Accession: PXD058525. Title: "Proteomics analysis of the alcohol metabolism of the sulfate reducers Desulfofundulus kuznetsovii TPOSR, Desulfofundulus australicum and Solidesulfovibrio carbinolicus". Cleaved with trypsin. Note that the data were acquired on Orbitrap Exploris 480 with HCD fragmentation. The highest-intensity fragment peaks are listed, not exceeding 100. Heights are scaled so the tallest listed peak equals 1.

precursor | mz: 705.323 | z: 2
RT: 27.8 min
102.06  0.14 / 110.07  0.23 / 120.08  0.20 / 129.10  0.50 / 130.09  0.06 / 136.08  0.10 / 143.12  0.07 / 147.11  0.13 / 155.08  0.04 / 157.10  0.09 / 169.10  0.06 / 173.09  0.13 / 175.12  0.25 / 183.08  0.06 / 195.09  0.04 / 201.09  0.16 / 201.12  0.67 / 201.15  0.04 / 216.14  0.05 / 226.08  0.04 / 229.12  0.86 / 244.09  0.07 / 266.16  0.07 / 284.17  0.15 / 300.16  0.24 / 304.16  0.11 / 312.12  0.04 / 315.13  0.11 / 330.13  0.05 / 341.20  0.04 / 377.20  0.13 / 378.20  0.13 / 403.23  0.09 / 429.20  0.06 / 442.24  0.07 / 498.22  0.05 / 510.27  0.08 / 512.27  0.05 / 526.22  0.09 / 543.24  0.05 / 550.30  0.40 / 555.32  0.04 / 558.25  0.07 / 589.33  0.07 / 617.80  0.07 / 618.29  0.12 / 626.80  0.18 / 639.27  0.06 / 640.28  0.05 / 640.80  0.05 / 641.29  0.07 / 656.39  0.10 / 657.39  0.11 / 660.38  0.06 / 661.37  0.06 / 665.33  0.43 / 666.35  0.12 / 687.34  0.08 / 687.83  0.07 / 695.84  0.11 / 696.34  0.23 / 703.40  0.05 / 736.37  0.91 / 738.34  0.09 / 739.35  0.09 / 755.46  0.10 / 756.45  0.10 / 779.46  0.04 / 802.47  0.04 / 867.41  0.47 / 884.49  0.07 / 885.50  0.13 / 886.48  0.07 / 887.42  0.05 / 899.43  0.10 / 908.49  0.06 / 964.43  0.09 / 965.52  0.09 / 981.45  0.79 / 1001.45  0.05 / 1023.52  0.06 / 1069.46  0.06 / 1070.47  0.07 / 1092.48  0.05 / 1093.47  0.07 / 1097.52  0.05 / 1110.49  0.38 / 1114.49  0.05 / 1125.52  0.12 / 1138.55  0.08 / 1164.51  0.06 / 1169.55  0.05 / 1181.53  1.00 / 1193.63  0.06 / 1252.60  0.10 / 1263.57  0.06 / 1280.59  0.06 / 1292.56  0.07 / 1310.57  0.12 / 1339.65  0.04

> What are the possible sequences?
VEAENMADFVER (0.99)

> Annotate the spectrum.
mz,ion
175.12,y1
304.16,y2
403.23,y3
550.30,y4
665.33,y5
736.37,y6
867.41,y7
981.45,y8
1110.49,y9
1181.53,y10
1310.57,y11
229.12,b2
300.16,b3
429.20,b4
543.24,b5
964.43,y8-NH3
1092.48,y9-H2O
1093.47,y9-NH3
1164.51,y10-NH3
1292.56,y11-H2O
526.22,b5-NH3
201.12,a2
173.09,internal-EA-CO
183.08,internal-EA-H2O
201.09,internal-EA
226.08,internal-EN-H2O
244.09,internal-EN
312.12,internal-EAE-H2O
315.13,internal-AEN
330.13,internal-EAE
102.06,immonium E
120.08,immonium F
Probable co-eluting peptide: AMNHGQVFNNLEVTITGHK [z=3] - y1 147.11, y2 284.17, y3 341.20, y4 442.24, b6 639.27, b7 738.34, y8 884.49